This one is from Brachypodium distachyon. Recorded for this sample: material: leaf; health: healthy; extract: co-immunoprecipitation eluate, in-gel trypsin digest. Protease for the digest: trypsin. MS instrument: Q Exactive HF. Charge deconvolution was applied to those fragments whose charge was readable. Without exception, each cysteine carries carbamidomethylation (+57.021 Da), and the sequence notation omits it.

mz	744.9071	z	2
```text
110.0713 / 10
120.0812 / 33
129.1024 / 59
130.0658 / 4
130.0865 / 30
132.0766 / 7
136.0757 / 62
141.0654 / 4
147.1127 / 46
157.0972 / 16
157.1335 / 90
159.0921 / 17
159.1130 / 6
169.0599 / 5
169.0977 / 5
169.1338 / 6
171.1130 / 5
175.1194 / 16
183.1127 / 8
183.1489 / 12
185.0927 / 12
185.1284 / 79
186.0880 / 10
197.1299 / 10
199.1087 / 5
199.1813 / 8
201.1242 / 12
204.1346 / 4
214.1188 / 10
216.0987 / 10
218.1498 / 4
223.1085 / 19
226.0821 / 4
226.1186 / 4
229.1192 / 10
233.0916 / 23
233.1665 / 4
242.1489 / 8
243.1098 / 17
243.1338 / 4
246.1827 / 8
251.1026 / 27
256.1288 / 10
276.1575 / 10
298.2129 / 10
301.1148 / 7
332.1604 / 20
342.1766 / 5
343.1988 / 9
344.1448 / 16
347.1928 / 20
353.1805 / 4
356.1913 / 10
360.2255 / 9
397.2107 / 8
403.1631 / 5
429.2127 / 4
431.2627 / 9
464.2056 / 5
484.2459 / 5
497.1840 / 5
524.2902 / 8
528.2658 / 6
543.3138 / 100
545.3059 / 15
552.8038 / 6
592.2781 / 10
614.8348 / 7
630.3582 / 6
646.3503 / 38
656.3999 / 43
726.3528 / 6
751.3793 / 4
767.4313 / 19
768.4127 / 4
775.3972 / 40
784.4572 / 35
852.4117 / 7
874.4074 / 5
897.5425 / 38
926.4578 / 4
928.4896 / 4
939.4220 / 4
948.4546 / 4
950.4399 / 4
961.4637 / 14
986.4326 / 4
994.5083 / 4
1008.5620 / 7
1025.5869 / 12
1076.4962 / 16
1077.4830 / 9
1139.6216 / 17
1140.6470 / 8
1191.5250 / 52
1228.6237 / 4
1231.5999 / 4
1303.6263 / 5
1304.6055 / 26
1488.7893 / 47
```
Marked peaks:
- y1-H2O, 129.1024
- y1-NH3, 130.0865
- Y immonium, 136.0757
- y1, 147.1127
- a2, 223.1085
- b2-H2O, 233.0916
- b2, 251.1026
- y2, 276.1575
- b3-H2O, 332.1604
- int VNQ, 342.1766
- y3, 347.1928
- int NQL, 356.1913
- int PVAE, 397.2107
- int SVNQ, 429.2127
- y5, 543.3138
- b5, 592.2781
- y6, 656.3999
- y7-NH3, 767.4313
- y7, 784.4572
- y8, 897.5425
- b8-H2O, 928.4896
- y9-NH3, 1008.5620
- y9, 1025.5869
Proposed sequence: YSVNQLQLPVAEK 0.99
Modified residues: none; Formula: C67H109N17O21; Theoretical neutral mass: 1487.7984 Da; Error: +0.8 ppm; From protein: Carboxypeptidase (LOC100830060, I1GRM5); Residues: 439-451; Taxon: Brachypodium distachyon; Observed mass: 1487.800 Da; Residues whose order the peaks leave open: Y1-S2, V3-N4, P9-V10